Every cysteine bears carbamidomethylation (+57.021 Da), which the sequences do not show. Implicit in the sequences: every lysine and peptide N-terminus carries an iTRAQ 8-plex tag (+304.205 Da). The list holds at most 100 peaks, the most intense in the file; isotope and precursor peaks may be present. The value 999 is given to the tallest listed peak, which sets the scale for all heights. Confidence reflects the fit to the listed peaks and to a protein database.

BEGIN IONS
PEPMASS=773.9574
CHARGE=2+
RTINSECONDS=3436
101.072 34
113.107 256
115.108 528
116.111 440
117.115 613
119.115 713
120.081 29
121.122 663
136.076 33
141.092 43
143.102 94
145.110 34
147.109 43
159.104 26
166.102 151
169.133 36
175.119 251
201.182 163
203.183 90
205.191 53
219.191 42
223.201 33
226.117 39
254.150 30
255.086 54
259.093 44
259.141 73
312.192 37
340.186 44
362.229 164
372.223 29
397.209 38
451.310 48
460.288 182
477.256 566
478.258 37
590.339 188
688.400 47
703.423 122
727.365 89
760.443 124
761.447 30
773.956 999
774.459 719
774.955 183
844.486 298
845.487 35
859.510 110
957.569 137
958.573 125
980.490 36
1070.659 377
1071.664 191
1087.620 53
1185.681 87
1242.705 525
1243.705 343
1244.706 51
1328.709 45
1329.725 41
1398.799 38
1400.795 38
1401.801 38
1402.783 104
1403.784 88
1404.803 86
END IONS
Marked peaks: 175.119 is y1, 460.288 is y4, 688.400 is y6, 844.486 is y8, 957.569 is y9, 1070.659 is y10, 1185.681 is y11, 362.229 is b1, 477.256 is b2, 590.339 is b3, 703.423 is b4, 760.443 is b5, 859.510 is b6, 1087.620 is b8, 259.141 is y2-NH3, 372.223 is y3-NH3, 773.956 is parent++, 113.107 is reporter, 115.108 is reporter, 116.111 is reporter, 117.115 is reporter, 119.115 is reporter, 121.122 is reporter, 478.258 is b2 iso1, 761.447 is b5 iso1, 774.459 is parent++ iso1, 774.955 is parent++ iso2, 845.487 is y8 iso1, 958.573 is y9 iso1, 1071.664 is y10 iso1
Assignment: GDLIGVVEALTR [firm]
Modified residues: only the fixed ones; Formula: C61[13C]7H119N18[15N]O21; Theoretical neutral mass: 1545.9033 Da; Cleavages seen: 8 of 11; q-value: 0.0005

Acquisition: Protein cleavage by trypsin. These spectra were measured on Q Exactive.